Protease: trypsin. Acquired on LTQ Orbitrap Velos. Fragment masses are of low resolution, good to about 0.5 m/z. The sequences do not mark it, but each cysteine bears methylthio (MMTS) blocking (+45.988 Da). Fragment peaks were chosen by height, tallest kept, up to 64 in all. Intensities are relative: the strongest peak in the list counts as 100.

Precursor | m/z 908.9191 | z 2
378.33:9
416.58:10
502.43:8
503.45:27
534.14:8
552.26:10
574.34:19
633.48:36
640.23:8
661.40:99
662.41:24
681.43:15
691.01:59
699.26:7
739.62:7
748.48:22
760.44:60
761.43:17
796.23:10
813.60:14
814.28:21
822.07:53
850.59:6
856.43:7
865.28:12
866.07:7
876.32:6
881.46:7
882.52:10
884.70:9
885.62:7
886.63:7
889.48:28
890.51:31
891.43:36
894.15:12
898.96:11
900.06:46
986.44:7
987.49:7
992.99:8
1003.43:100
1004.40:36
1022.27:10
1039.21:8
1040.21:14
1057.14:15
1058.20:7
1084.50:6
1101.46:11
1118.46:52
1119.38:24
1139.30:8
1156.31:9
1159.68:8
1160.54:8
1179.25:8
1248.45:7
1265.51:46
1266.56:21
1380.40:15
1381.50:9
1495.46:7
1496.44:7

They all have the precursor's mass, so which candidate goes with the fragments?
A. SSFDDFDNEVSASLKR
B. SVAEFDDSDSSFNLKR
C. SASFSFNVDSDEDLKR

The peptide is SSFDDFDNEVSASLKR (A). Matched ions (b and y): 22 for A, 4 for B and 3 for C.

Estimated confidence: 0.99
Matched peaks: 502.43: y9++ | 503.45: y4+ | 534.14: b5-H2O+ | 552.26: b5+ | 574.34: y5+ | 633.48: y11++ | 661.40: y6+ | 662.41: y6+ isotope | 691.01: y12++ | 699.26: b6+ | 748.48: y13++ | 760.44: y7+ | 761.43: y7+ isotope | 796.23: b7-H2O+ | 814.28: b7+ | 822.07: y14++ or b15++ | 856.43: y15-H2O++ | 865.28: y15++ | 889.48: y8+ | 900.06: parent-H2O++ | 986.44: y9-NH3+ | 1003.43: y9+ | 1004.40: y9+ isotope | 1039.21: b9-H2O+ | 1040.21: b9-NH3+ | 1057.14: b9+ | 1058.20: b9+ isotope | 1101.46: y10-NH3+ | 1118.46: y10+ | 1119.38: y10+ isotope | 1139.30: b10-NH3+ | 1156.31: b10+ | 1248.45: y11-NH3+ | 1265.51: y11+ | 1266.56: y11+ isotope | 1380.40: y12+ | 1381.50: y12+ isotope